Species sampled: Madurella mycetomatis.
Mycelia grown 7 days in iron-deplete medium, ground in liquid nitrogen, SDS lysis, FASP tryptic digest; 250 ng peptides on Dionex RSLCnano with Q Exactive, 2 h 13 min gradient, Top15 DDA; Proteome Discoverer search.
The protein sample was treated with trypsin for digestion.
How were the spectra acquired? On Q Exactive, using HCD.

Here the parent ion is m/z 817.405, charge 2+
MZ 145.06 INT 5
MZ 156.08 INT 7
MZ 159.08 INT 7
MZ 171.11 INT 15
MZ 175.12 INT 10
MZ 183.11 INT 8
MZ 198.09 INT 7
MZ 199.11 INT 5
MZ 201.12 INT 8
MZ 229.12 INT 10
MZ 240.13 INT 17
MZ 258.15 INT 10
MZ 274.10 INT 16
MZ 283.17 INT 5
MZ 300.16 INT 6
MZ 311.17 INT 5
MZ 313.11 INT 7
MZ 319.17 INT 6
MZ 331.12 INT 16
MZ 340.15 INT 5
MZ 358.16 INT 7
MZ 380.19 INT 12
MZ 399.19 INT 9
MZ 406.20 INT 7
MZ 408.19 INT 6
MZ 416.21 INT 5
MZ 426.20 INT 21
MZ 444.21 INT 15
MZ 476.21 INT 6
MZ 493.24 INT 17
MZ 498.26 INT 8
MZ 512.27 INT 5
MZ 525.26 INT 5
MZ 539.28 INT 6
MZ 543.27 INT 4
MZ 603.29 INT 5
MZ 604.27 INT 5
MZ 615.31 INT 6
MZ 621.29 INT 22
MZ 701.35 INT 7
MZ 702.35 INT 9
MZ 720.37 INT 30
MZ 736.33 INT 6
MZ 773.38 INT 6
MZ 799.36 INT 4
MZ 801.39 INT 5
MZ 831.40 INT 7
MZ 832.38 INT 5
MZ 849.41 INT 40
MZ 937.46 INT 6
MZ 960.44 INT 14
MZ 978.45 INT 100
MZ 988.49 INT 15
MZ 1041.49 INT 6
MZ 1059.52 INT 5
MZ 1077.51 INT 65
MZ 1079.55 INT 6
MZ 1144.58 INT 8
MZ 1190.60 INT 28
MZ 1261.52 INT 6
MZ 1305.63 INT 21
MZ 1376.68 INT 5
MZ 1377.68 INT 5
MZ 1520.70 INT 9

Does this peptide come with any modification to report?
No, none to report.

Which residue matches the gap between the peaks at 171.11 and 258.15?
The difference is 87.04, which corresponds to serine (S), residue mass 87.03.

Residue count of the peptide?
It has 16 residues.

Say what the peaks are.
145.06 int(GS), 159.08 int(SA), 171.11 b2, 175.12 y1, 201.12 int(DL-CO), 229.12 int(DL), 240.13 b3-H2O, 258.15 b3, 274.10 int(SAD), 300.16 int(ADL), 311.17 b4-H2O, 319.17 y3, 331.12 int(GSAD), 340.15 int(VEE-H2O), 358.16 int(VEE), 406.20 y4, 416.21 a5, 426.20 b5-H2O, 444.21 b5, 476.21 y5-NH3, 493.24 y5, 539.28 b6-H2O, 603.29 y6-H2O, 604.27 y6-NH3, 621.29 y6, 702.35 y7-H2O, 720.37 y7, 831.40 y8-H2O, 832.38 y8-NH3, 849.41 y8, 960.44 y9-H2O, 978.45 y9, 1059.52 y10-H2O, 1077.51 y10, 1190.60 y11, 1305.63 y12, 1376.68 y13, 1377.68 y13 M+1, 1520.70 y15

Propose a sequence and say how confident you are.
LGSADLVEEVQSSGSR, probability 99%